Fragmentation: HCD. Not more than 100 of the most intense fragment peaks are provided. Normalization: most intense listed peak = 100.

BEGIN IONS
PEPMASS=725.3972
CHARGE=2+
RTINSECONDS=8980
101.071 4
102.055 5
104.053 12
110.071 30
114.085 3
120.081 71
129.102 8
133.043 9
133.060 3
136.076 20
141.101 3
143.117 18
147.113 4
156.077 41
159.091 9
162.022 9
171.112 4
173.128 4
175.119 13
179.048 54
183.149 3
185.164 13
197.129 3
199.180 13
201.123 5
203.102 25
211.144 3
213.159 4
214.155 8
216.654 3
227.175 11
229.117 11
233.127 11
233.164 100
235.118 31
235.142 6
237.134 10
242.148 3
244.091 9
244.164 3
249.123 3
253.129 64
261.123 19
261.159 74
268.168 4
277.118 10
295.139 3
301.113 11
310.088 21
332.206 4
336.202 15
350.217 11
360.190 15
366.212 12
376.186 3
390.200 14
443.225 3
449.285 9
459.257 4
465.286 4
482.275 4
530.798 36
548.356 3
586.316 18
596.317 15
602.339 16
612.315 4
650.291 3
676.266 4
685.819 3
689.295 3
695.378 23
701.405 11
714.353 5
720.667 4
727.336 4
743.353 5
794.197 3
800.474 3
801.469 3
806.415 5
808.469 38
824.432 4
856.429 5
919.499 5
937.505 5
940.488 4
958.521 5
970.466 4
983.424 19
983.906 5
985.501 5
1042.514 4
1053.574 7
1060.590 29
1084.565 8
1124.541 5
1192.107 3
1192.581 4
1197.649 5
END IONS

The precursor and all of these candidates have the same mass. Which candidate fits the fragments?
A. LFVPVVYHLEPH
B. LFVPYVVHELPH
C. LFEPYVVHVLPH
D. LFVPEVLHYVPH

Candidate C, LFEPYVVHVLPH.

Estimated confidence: almost certain
Identified fragments: 233.164 -> a2, 261.159 -> b2, 120.081 -> immonium F, 253.129 -> y2, 156.077 -> y1, 530.798 -> y9^2, 235.118 -> y2-18, 110.071 -> immonium H, 1060.590 -> y9, 136.076 -> immonium Y, 261.123 -> int(PY), 586.316 -> y10-18^2, 602.339 -> y5, 596.317 -> int(PYVVH), 336.202 -> int(VVH), 360.190 -> int(PYV), 390.200 -> b3, 185.164 -> int(VL-28), 366.212 -> y3, 233.127 -> int(PY-28), 701.405 -> y6, 350.217 -> int(HVL), 237.134 -> int(VH), 277.118 -> int(FE), 449.285 -> int(VHVL), 1084.565 -> b9, 1197.649 -> b10, 102.055 -> immonium E, 985.501 -> b8, 213.159 -> int(VL), 459.257 -> int(PYVV), 465.286 -> y4, 482.275 -> y8^2, 211.144 -> int(LP), 800.474 -> y7, 249.123 -> int(FE-28), 183.149 -> int(LP-28)